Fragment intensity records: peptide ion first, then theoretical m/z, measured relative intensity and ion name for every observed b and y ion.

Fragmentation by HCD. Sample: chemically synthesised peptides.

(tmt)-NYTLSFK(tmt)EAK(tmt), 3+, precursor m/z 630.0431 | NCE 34
344.213	82	b1
376.276	60	y1
447.313	81	y2
467.310	37	y4²⁺
507.276	49	b2
540.845	49	y5²⁺
576.355	56	y3
584.361	75	y6²⁺
608.324	54	b3
640.903	59	y7²⁺
656.887	50	b7²⁺
691.426	64	y8²⁺
721.408	100	b4
756.927	30	b9²⁺
772.958	64	y9²⁺
808.440	22	b5
933.613	10	y4
1167.714	8	y6

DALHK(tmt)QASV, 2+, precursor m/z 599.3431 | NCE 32
187.071	12	b2
397.740	51	b5²⁺
404.214	7	y4
437.214	21	b4
449.769	81	y6²⁺
461.769	81	b6²⁺
497.288	100	b7²⁺
506.311	29	y7²⁺
540.804	46	b8²⁺
541.830	15	y8²⁺
761.472	54	y5
794.472	13	b5
898.531	21	y6

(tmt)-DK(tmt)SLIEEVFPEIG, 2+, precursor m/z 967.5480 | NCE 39
189.123	4	y2
318.166	1	y3
345.197	9	b1
415.219	11	y4
562.287	2	y5
572.853	52	b6²⁺
637.374	100	b7²⁺
686.908	22	b8²⁺
702.455	4	b2
760.442	3	b9²⁺
789.487	6	b3
902.571	10	b4
1015.655	7	b5
1144.698	10	b6
1273.740	16	b7
1372.809	5	b8
1519.877	1	b9

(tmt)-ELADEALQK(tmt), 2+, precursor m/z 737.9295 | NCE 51
359.213	100	b1
376.276	12	y1
472.297	28	b2
504.334	5	y2
543.334	14	b3
617.418	1	y3
658.361	65	b4
688.456	2	y4
787.404	18	b5
858.441	2	b6

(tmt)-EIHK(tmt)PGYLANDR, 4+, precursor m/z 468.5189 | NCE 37
175.119	32	y1
290.146	14	y2
305.182	25	b3²⁺
322.876	13	b4³⁺
355.227	3	b5³⁺
359.213	47	b1
374.234	22	b6³⁺
404.189	14	y3
428.589	5	b7³⁺
453.227	8	y8²⁺
466.283	2	b8³⁺
472.297	77	b2
475.226	55	y4
483.810	100	b4²⁺
560.848	10	b6²⁺
588.310	32	y5
609.356	15	b3
631.856	13	y9²⁺
642.379	7	b7²⁺
698.921	1	b8²⁺
751.373	17	y6
808.395	39	y7
905.448	29	y8

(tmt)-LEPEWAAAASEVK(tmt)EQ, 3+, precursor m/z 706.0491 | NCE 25
147.076	33	y1
276.119	11	y2
431.248	4	y5²⁺
472.297	7	b2
474.764	15	y6²⁺
510.282	9	y7²⁺
633.377	100	y3
698.392	37	b4
732.445	91	y4
861.488	37	y5
884.472	22	b5
921.014	54	b13²⁺
948.520	74	y6
955.509	24	b6
985.535	33	b14²⁺
1019.557	43	y7
1026.546	20	b7
1090.594	17	y8
1097.583	11	b8
1161.631	9	y9
1168.620	11	b9

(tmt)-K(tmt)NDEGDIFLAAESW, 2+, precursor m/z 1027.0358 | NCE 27
205.097	7	y1
292.129	15	y2
421.172	2	y3
492.209	3	y4
563.246	3	y5
587.428	2	b1
615.840	15	b7²⁺
676.330	3	y6
689.374	49	b8²⁺
701.471	1	b2
745.916	74	b9²⁺
781.435	100	b10²⁺
816.498	11	b3
816.953	65	b11²⁺
823.398	2	y7
881.475	84	b12²⁺
924.991	37	b13²⁺
936.483	1	y8
945.541	3	b4
1117.589	8	b6
1230.673	6	b7
1377.741	5	b8
1490.826	5	b9
1561.863	3	b10
1632.900	1	b11